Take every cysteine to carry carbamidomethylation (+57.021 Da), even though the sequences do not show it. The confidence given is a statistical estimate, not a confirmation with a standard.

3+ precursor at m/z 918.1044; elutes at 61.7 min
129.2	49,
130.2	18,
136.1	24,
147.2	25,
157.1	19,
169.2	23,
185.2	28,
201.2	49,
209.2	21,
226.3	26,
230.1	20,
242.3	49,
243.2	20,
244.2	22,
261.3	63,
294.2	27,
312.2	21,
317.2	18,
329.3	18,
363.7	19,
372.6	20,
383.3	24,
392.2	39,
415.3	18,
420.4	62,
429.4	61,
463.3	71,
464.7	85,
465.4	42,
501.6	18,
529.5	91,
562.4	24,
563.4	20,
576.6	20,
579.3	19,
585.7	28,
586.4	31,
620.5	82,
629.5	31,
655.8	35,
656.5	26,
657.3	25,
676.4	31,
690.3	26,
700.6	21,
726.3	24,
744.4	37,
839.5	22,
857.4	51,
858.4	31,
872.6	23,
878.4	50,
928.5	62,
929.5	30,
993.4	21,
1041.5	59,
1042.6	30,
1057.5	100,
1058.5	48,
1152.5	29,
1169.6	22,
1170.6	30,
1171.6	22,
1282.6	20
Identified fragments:
- 147.2: y1
- 261.3: y2
- 392.2: y3
- 463.3: y4
- 562.4: y5
- 676.4: y6
- 878.4: y8
- 1041.5: y9
- 1169.6: y10
- 1282.6: y11
- 329.3: b6++
- 744.4: b7
- 857.4: b8
- 429.4: b8++
- 928.5: b9
- 464.7: b9++
- 1057.5: b10
- 529.5: b10++
- 1170.6: b11
- 629.5: b12++
- 700.6: b14++
- 129.2: y1-H2O
- 244.2: y2-NH3
- 726.3: b7-H2O
- 209.2: a2
- 839.5: b8-H2O or y16-H2O++
- 1152.5: y10-NH3 or b11-H2O
- 136.1: Imm-Y
- 858.4: b8 13C
- 929.5: b9 13C
- 1042.6: y9 13C
- 1058.5: b10 13C
- 1171.6: b11 13C
Candidate: HVN(deam)GTM(ox)SLAELSAAALQYSDNVAMNK
Posterior probability: 90%
PTMs: deamidation on N3 and oxidation on M6
Formula: C115H186N32O42S2
Monoisotopic mass: 2751.2844 Da
Cleavages seen: 18 of 25
Protein match: Beta-lactamase (blaCTX-M-15, A0A348AW30)
Protein positions: 115-140
Taxon: Escherichia coli
Neutral mass: 2751.291 Da

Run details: organism=Escherichia coli. Sample details: material: cell pellet; medium: Mueller-Hinton II broth; time: overnight culture. Cleavage enzyme: trypsin. How were the spectra acquired? On Orbitrap Fusion Lumos, using HCD. MS2 resolution: low (0.5 m/z tolerance).